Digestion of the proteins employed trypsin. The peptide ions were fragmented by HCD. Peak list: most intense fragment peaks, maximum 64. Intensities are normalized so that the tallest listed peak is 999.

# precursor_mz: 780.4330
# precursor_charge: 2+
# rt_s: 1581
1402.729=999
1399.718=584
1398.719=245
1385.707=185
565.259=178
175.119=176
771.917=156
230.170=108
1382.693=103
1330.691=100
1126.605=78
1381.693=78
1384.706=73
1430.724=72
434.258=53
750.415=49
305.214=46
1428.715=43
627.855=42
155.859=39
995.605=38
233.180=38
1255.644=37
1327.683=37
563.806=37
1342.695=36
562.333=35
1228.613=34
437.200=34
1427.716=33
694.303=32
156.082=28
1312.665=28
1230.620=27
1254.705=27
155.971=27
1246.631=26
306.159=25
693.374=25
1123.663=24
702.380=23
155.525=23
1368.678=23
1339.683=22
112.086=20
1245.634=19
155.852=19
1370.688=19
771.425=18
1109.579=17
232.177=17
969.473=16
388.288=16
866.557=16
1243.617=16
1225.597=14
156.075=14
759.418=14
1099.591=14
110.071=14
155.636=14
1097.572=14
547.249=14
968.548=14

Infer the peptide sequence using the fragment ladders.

The precursor sits at m/z 780.4330 with charge 2+, so the neutral mass is 1558.851 Da.

The y ladder begins at 19.018 (water plus a proton) and is read from the C-terminus:
y1 175.119: +156.101 = R
y2 306.159: +131.040 = M
y3 437.200: +131.041 = M
y4 565.259: +128.059 = Q
y5 694.303: +129.044 = E
y6 1126.605: +432.302 = K(+304.21)
Going from the last y ion to the whole peptide (MH+): 433.25 = E with the terminal +304.21

Reading from the N-terminal end, the b series starts at a proton (1.007):
b1 434.258: +433.251 = E with the terminal +304.21
b2 866.557: +432.299 = K(+304.21)
b3 995.605: +129.048 = E
b4 1123.663: +128.058 = Q
b5 1254.705: +131.042 = M
Difference between MH+ less water and the last b ion: 287.14 = a mass that would fit M + R, or T + W

Result: (+304.21)-EK(+304.21)EQMMR, 1558.846 Da (calculated).

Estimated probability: 99%
Peak identities: 175.119 = y1, 306.159 = y2, 437.200 = y3, 565.259 = y4, 694.303 = y5, 1126.605 = y6, 563.806 = y6++, 434.258 = b1, 866.557 = b2, 995.605 = b3, 1123.663 = b4, 562.333 = b4++, 1254.705 = b5, 627.855 = b5++, 693.374 = b6++, 547.249 = y4-H2O, 1109.579 = y6-NH3, 771.425 = prec-H2O++, 771.917 = prec-NH3++, 112.086 = imm. R-NH3, 305.214 = tag ion